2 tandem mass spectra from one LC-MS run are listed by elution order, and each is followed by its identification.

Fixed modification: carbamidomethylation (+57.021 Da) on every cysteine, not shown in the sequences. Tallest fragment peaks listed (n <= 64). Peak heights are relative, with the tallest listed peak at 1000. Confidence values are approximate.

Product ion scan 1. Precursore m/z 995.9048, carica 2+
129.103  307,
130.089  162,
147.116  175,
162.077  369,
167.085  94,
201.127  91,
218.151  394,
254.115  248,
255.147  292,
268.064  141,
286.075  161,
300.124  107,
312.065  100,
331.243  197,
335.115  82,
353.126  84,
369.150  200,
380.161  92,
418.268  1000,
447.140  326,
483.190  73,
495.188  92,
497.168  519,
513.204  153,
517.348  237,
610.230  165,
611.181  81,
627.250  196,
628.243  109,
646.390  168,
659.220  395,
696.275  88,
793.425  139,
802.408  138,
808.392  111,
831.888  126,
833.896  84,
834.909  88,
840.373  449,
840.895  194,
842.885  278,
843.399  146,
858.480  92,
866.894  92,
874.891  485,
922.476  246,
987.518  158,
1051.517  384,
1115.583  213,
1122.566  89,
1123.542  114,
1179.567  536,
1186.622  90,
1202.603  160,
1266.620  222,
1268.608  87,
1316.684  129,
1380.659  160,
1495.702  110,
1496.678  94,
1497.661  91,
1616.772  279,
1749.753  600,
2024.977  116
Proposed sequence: SGS(ph)PSDNSGAEEM(ox)EVSLAK
Est. probability: 0.95
Other candidates: none found
Precursor error: +3.8 ppm
Fragment matches:
129.103  307 [y1-H2O],
130.089  162 [y1-NH3],
147.116  175 [y1],
162.077  369 [unknown],
167.085  94 [unknown],
201.127  91 [y2-NH3],
218.151  394 [y2],
254.115  248 [unknown],
255.147  292 [unknown],
268.064  141 [unknown],
286.075  161 [unknown],
300.124  107 [int. PSD],
312.065  100 [b3],
331.243  197 [y3],
335.115  82 [unknown],
353.126  84 [unknown],
369.150  200 [unknown],
380.161  92 [unknown],
418.268  1000 [y4],
447.140  326 [unknown],
483.190  73 [unknown],
495.188  92 [unknown],
497.168  519 [unknown],
513.204  153 [b6-H3PO4],
517.348  237 [y5],
610.230  165 [unknown],
611.181  81 [b6],
627.250  196 [b7-H3PO4],
628.243  109 [unknown],
646.390  168 [y6],
659.220  395 [unknown],
696.275  88 [unknown],
793.425  139 [y7],
802.408  138 [unknown],
808.392  111 [y16-CH4SO 2+],
831.888  126 [y16-NH3 2+],
833.896  84 [unknown],
834.909  88 [unknown],
840.373  449 [y16 2+],
840.895  194 [unknown],
842.885  278 [unknown],
843.399  146 [unknown],
858.480  92 [unknown],
866.894  92 [unknown],
874.891  485 [y17-H3PO4 2+],
922.476  246 [y8],
987.518  158 [y9-CH4SO],
1051.517  384 [y9],
1115.583  213 [y11-CH4SO],
1122.566  89 [y10],
1123.542  114 [unknown],
1179.567  536 [y11],
1186.622  90 [unknown],
1202.603  160 [y12-CH4SO],
1266.620  222 [y12],
1268.608  87 [unknown],
1316.684  129 [unknown],
1380.659  160 [y13],
1495.702  110 [y14],
1496.678  94 [unknown],
1497.661  91 [unknown],
1616.772  279 [unknown],
1749.753  600 [unknown],
2024.977  116 [unknown]

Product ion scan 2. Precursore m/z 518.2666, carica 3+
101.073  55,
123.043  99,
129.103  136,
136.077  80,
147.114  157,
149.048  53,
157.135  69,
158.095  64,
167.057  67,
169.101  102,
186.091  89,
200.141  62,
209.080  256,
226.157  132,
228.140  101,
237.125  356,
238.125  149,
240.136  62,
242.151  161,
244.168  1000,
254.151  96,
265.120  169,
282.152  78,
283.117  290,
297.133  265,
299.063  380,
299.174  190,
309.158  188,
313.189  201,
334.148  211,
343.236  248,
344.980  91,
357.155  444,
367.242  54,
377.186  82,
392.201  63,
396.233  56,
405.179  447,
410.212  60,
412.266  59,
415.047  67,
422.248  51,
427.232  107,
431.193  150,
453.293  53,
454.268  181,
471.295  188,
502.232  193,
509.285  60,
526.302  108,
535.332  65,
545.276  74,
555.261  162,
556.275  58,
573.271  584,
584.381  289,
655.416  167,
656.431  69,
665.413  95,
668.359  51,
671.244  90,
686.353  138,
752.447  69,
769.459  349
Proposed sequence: TYS(ph)APAINAIQVPK
Est. probability: 0.95
Other candidates: none found
Precursor error: +5.2 ppm
Fragment matches:
101.073  55 [unknown],
123.043  99 [unknown],
129.103  136 [y1-H2O],
136.077  80 [immonium Y],
147.114  157 [y1],
149.048  53 [unknown],
157.135  69 [unknown],
158.095  64 [unknown],
167.057  67 [unknown],
169.101  102 [unknown],
186.091  89 [unknown],
200.141  62 [unknown],
209.080  256 [unknown],
226.157  132 [y2-H2O],
228.140  101 [unknown],
237.125  356 [a2],
238.125  149 [unknown],
240.136  62 [int. APA],
242.151  161 [int. IQ],
244.168  1000 [y2],
254.151  96 [unknown],
265.120  169 [b2],
282.152  78 [unknown],
283.117  290 [unknown],
297.133  265 [unknown],
299.063  380 [unknown],
299.174  190 [int. AIN],
309.158  188 [unknown],
313.189  201 [int. AIQ],
334.148  211 [unknown],
343.236  248 [y3],
344.980  91 [unknown],
357.155  444 [unknown],
367.242  54 [unknown],
377.186  82 [unknown],
392.201  63 [unknown],
396.233  56 [unknown],
405.179  447 [b4-H3PO4],
410.212  60 [unknown],
412.266  59 [unknown],
415.047  67 [unknown],
422.248  51 [unknown],
427.232  107 [int. NAIQ],
431.193  150 [unknown],
453.293  53 [unknown],
454.268  181 [y4-NH3],
471.295  188 [y4],
502.232  193 [b5-H3PO4],
509.285  60 [unknown],
526.302  108 [unknown],
535.332  65 [unknown],
545.276  74 [unknown],
555.261  162 [unknown],
556.275  58 [unknown],
573.271  584 [b6-H3PO4],
584.381  289 [y5],
655.416  167 [y6],
656.431  69 [unknown],
665.413  95 [unknown],
668.359  51 [unknown],
671.244  90 [b6],
686.353  138 [b7-H3PO4],
752.447  69 [unknown],
769.459  349 [y7]

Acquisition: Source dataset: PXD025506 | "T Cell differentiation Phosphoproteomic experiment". The biological material was derived from Mus musculus. Recorded for this sample: strain: D10.G4.1 T cell line; material: CD4+ T cells; time: 10 min; medium: RPMI 1640 with 10% fetal bovine serum and IL-2; extract: Fe-NTA phosphopeptide enrichment of tryptic digest. Proteins were subjected to digestion with trypsin. Data acquired on Q Exactive HF.